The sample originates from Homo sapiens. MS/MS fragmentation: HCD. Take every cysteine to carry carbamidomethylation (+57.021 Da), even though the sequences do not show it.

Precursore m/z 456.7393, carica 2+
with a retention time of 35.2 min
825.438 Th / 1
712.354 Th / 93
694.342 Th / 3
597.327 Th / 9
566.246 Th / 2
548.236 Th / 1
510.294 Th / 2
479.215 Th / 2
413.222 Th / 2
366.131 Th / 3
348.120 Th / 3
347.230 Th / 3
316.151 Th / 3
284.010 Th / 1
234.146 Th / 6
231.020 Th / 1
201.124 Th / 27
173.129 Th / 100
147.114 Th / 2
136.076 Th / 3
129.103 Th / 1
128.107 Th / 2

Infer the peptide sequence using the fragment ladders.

Precursor: m/z 456.7393; charge: 2+; neutral mass: 911.464 Da.

Series: y; read from: C-terminus; start: water plus a proton (19.018):
y1 147.114: +128.096 = K
y2 234.146: +87.032 = S
y3 347.230: +113.084 = L/I
y4 510.294: +163.064 = Y
y5 597.327: +87.033 = S
y6 712.354: +115.027 = D
y7 825.438: +113.084 = L/I
Step from the last y ion to MH+: 87.03 = S

Start at 1.007 (a proton) and follow the b series from the N-terminus:
b2 201.124: +200.117 = possibly L/I + S, or T + V (order not shown)
b3 316.151: +115.027 = D
b5 566.246: +250.095 = possibly S + Y (order not shown)
End of the b ladder to MH+ - H2O: 328.21 = unidentified residues

Peptide: SIDSYLSK | calculated mass: 911.460 Da. The masses do not tell L from I, so that choice is not read from the ladders.

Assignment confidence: 0.99
Annotation: 173.129: a2, 712.354: y6, 201.124: b2, 597.327: y5, 234.146: y2, 366.131: internal DSY, 347.230: y3, 694.342: y6-H2O, 136.076: immonium Y, 316.151: b3, 348.120: internal DSY-H2O, 510.294: y4, 413.222: y7^2, 479.215: internal IDSY, 147.114: y1, 566.246: b5, 825.438: y7, 129.103: y1-H2O, 548.236: b5-H2O